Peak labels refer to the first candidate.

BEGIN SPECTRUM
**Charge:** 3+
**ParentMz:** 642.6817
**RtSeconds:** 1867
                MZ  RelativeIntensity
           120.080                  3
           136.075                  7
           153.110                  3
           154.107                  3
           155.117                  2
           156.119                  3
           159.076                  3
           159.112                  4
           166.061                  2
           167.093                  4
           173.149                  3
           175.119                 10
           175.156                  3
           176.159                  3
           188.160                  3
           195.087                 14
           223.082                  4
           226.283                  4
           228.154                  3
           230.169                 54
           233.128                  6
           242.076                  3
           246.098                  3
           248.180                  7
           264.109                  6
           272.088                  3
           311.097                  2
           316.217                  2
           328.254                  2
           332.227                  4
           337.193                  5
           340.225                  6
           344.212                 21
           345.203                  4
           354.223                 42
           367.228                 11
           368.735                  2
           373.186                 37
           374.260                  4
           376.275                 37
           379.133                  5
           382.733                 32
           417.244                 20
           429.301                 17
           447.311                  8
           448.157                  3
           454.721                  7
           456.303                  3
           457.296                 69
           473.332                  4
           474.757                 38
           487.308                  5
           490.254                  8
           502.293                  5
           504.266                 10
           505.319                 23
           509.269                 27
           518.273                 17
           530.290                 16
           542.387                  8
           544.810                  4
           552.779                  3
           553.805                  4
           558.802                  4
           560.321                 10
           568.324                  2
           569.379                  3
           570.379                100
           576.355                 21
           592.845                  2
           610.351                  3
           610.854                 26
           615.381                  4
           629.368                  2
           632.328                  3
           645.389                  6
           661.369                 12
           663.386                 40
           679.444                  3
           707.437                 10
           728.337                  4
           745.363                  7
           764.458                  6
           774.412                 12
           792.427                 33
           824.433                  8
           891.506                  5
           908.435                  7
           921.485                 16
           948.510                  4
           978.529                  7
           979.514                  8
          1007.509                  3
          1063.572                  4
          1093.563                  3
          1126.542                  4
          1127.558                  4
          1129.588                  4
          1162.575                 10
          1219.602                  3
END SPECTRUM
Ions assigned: 376.275 is y1, 505.319 is y2, 576.355 is y3, 663.386 is y4, 792.427 is y5, 978.529 is y7, 1093.563 is y8, 1162.575 is y9, 1219.602 is y10, 344.212 is b1, 457.296 is b2, 570.379 is b3, 707.437 is b4, 354.223 is b4^2, 764.458 is b5, 382.733 is b5^2, 417.244 is b6^2, 948.510 is b7, 474.757 is b7^2, 518.273 is b8^2, 632.328 is b10^2, 487.308 is y2-H2O, 774.412 is y5-H2O, 509.269 is b8-H2O^2, 558.802 is b9-H2O^2, 316.217 is a1, 429.301 is a2, 542.387 is a3, 679.444 is a4, 159.076 is int. SA, 167.093 is int. HG-CO, 195.087 is int. HG, 242.076 is int. GS(-h2o)D, 246.098 is int. HGS(-h2o)-H2O, 264.109 is int. HGS(-h2o), 272.088 is int. S(-h2o)DS, 379.133 is int. HGS(-h2o)D, 230.169 is cleaved tag
Top hit: (tmt)-NIIHGS(-h2o)DSVESAEK(tmt)
Match confidence: 0.90
Modifications: a TMT 6/10/11-plex tag on the N-terminus, dehydration on S6 and a TMT 6/10/11-plex tag on K14
Molecular formula: C77[13C]8H138N20[15N]2O28
Monoisotopic mass: 1925.0260 Da
Precursor mass error: -1.4 ppm
From protein: Nucleoside diphosphate kinase A (NME1, P15531)
Protein positions: 115-128
Observed mass: 1925.023 Da

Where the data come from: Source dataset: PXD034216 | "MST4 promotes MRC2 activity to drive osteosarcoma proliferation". The sample was taken from Homo sapiens. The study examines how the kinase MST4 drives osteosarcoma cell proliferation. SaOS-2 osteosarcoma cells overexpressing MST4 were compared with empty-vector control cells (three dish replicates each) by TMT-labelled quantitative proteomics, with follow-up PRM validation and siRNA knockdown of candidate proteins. Conditions of this sample: strain: SaOS-2; material: osteosarcoma cells; tmt mix: MST4 overexpression and empty vector control, three replicates each. The protein sample was treated with trypsin for digestion. The spectra come from Orbitrap Fusion, and fragmentation was by HCD.